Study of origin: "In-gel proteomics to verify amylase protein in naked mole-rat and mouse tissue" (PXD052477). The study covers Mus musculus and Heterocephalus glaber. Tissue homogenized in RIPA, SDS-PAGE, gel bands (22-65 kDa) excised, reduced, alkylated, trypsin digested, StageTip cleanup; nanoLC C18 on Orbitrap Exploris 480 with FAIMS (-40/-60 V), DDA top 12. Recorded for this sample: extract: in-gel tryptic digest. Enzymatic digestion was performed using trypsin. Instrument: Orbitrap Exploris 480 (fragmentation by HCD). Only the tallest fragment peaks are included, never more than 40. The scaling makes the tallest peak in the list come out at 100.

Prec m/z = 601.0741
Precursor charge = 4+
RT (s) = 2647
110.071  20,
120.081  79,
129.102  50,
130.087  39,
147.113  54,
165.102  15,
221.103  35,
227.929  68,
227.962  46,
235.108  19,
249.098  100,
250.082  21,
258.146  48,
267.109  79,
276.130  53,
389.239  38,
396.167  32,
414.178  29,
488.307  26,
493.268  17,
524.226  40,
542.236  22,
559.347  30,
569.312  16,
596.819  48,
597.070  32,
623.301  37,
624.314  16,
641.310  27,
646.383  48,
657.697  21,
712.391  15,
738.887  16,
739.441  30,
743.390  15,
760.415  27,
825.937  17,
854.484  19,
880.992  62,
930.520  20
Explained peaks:
249.098,b2-H2O
267.109,b2
120.081,imm F
880.992,y15²⁺
147.113,y1
129.102,y1-H2O
258.146,y2-H2O
596.819,precursor-NH3⁴⁺
646.383,y6
524.226,b4-H2O
130.087,y1-NH3
389.239,y3
623.301,b5-H2O
597.070,precursor-NH3⁴⁺+i
396.167,b3-H2O
559.347,y5
414.178,b3
760.415,y7
641.310,b5
488.307,y4
542.236,b4
930.520,y16²⁺
110.071,imm H
738.887,b12-H2O²⁺
743.390,y7-NH3
712.391,y18³⁺
Assignment: EHFQVPLRFPKDFNSAVLEK - confident
Formula: C112H169N29O30
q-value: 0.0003
Protein match: Glutathione S-transferase kappa (Gstk1, A0AAX6RII6)
Organism: Heterocephalus glaber
Residues the ladder does not order: E1-H2, P6-F13, L18-E19